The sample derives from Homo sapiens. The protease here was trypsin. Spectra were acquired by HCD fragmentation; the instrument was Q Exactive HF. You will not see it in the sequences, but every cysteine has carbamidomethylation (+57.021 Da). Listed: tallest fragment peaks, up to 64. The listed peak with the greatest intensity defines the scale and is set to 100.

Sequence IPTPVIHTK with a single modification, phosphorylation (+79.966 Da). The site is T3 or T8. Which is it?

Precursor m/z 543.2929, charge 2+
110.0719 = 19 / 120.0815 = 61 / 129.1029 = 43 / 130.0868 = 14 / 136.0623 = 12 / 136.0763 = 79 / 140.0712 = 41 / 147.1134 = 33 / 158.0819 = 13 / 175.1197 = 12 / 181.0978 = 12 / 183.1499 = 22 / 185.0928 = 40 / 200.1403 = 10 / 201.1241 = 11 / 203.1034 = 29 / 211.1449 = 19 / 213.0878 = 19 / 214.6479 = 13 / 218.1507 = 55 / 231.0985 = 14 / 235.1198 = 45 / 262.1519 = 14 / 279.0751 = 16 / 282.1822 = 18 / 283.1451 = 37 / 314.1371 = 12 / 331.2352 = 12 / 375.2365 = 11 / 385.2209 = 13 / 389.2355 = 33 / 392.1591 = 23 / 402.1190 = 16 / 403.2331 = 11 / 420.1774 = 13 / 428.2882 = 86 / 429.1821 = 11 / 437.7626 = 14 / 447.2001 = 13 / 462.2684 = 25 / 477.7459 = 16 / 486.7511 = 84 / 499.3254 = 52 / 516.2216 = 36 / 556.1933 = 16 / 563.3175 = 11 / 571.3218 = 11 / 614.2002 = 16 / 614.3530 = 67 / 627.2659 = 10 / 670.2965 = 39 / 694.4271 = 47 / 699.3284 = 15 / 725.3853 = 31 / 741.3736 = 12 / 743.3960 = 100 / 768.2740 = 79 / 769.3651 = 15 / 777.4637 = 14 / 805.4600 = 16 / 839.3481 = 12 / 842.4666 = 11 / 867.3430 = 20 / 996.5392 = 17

It sits on T3: IPT(ph)PVIHTK. Supporting ion data: y3 at 385.2209, b3 at 392.1591 and y6 at 694.4271. Fit: T3, not T8.

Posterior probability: 0.99
Annotated peaks: 486.7511 (y8++) | 694.4271 (y6) | 129.1029 (y1-H2O) | 389.2355 (y7-H3PO4++) | 147.1134 (y1) | 392.1591 (b3) | 183.1499 (a2) | 211.1449 (b2) | 110.0719 (H immonium) | 477.7459 (y8-H2O++) | 437.7626 (y8-H3PO4++) | 130.0868 (y1-NH3) | 777.4637 (y7-H3PO4) | 385.2209 (y3)